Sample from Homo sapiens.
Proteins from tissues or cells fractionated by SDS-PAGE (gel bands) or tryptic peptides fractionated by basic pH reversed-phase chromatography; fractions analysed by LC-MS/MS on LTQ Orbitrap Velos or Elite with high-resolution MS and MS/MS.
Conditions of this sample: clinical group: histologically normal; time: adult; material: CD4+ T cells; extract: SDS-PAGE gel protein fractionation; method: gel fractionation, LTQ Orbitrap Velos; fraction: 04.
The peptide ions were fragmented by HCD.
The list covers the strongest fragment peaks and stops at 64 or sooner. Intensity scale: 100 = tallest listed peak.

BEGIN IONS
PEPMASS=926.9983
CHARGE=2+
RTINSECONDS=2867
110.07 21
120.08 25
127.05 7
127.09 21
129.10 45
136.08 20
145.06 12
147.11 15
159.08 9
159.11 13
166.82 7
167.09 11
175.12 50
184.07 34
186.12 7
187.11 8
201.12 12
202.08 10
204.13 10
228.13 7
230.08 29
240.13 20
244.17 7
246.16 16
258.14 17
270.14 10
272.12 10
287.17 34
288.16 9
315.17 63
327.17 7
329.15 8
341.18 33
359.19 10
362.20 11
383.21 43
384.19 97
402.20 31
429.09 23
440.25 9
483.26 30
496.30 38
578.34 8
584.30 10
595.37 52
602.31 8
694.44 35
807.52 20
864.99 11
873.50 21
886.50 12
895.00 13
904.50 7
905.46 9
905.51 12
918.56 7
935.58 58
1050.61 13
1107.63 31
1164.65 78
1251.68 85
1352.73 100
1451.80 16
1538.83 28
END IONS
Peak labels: 110.07 (imm. H); 145.06 (b1); 159.11 (internal-SV-CO); 175.12 (y1); 184.07 (b2-H2O); 187.11 (internal-SV); 201.12 (internal-LS); 202.08 (b2); 230.08 (internal-GGD); 240.13 (internal-GLS-H2O); 246.16 (y2); 258.14 (internal-GLS); 270.14 (internal-SVT-H2O); 287.17 (a3); 288.16 (internal-SVT); 315.17 (b3); 383.21 (y3); 384.19 (b4-H2O); 402.20 (b4); 483.26 (b5-H2O); 496.30 (y4); 578.34 (y5-NH3); 584.30 (b6-H2O); 595.37 (y5); 602.31 (b6); 694.44 (y6); 807.52 (y7); 935.58 (y8); 1050.61 (y9); 1107.63 (y10); 1164.65 (y11); 1251.68 (y12); 1352.73 (y13); 1451.80 (y14); 1538.83 (y15)
Peptide call: [Carbamyl]-TGLSVTSGGDQLVVLHAR (0.99)
Formula: C78H133N25O27
Calculated monoisotopic mass: 1851.9803 Da
Precursor mass error: +1.0 ppm
Matched intensity: 74%
Bonds covered: 17 of 17
Protein's organism: Homo sapiens
Observed mass: 1851.982 Da
Stretches of unproven order: none